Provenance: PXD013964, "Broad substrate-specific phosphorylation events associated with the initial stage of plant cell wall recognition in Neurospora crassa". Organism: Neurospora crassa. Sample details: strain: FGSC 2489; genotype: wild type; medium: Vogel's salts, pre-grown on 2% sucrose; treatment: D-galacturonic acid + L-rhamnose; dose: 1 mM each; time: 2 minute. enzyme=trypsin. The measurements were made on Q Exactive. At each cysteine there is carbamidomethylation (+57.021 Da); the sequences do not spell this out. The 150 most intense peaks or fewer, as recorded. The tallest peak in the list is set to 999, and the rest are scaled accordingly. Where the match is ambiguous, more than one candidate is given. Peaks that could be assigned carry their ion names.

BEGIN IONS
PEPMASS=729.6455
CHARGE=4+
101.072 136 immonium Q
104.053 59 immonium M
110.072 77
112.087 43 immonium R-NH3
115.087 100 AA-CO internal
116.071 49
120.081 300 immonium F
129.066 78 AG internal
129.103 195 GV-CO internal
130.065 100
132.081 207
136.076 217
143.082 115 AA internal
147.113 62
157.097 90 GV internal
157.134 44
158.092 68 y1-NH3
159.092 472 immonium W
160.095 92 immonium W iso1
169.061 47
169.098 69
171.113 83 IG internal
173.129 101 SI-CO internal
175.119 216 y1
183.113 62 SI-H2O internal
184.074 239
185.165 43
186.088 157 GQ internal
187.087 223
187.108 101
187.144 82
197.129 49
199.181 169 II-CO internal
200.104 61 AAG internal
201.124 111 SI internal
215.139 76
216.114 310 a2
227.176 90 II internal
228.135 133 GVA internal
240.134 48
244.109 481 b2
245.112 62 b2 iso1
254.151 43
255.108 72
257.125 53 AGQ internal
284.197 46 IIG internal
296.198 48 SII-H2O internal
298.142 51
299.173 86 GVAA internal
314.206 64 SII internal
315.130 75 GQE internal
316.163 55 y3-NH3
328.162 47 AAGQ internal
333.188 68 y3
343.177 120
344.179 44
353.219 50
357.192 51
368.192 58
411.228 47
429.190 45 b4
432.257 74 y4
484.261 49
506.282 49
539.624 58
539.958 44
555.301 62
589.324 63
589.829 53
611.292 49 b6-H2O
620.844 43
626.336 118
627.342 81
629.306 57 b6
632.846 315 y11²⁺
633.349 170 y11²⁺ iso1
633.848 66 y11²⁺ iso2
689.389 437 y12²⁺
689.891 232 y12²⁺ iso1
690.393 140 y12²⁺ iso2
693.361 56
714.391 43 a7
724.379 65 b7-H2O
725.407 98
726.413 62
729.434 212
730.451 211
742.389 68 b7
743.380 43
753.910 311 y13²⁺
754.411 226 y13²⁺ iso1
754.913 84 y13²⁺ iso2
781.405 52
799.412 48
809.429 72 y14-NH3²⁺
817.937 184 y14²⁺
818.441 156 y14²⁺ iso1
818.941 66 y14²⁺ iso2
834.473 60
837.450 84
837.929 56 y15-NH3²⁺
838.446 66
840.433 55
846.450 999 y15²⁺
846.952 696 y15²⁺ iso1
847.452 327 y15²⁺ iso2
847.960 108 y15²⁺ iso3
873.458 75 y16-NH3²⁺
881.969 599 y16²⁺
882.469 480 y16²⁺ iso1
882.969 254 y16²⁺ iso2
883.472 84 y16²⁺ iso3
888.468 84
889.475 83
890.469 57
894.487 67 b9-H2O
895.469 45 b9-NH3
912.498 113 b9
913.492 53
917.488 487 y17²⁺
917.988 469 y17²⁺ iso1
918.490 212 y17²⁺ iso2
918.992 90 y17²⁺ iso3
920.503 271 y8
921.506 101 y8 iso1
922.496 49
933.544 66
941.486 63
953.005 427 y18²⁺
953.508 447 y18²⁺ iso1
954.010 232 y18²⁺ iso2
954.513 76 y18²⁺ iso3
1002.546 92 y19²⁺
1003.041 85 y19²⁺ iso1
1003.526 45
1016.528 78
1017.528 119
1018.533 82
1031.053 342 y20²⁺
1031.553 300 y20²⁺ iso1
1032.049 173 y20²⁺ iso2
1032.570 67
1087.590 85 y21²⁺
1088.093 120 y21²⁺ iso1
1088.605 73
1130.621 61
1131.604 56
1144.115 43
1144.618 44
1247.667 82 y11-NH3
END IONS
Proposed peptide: GWGQSIIIGVAAAGQEISTRPFMLVTGR (secure)
Theoretical neutral mass: 2914.5487 Da
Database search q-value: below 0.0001
From protein: S-(hydroxymethyl)glutathione dehydrogenase (NCU06652, Q1K6M8)
Protein's organism: Neurospora crassa
Precursor neutral mass: 2914.553 Da